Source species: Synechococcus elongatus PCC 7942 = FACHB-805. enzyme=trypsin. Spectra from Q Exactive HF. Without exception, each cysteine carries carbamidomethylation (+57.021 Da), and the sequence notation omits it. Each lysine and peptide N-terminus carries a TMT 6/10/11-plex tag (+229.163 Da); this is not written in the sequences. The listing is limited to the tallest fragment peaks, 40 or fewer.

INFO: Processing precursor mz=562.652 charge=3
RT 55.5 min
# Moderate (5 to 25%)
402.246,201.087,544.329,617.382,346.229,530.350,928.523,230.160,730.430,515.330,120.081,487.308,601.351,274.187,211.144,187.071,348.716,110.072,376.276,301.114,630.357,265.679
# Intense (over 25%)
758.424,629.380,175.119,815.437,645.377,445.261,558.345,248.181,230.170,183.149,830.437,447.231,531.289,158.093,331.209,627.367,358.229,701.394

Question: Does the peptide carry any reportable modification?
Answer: No, none to report.

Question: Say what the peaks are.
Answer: [(175.119, "y1+"), (274.187, "y2+"), (402.246, "y3+"), (515.330, "y4+"), (815.437, "y7+"), (358.229, "b1+"), (445.261, "b2+"), (558.345, "b3+"), (629.380, "b4+"), (758.424, "b5+"), (928.523, "b7+"), (158.093, "y1-NH3+"), (530.350, "a3+"), (730.430, "a5+"), (187.071, "int. GE"), (201.087, "int. AE"), (301.114, "int. GEN"), (230.170, "intact tag")]

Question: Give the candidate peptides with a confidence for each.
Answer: QSIAELGENIQVR
Assignment confidence: very high

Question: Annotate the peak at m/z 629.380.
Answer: The ion observed at m/z 629.380 is b4+. It represents the first 4 residues (QSIA), charge 1+.

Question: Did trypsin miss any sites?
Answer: No.

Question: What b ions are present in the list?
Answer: b1, b2, b3, b4, b5 and b7.

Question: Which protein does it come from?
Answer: Elongation factor Ts (tsf, Q31K58), residues 178 to 190.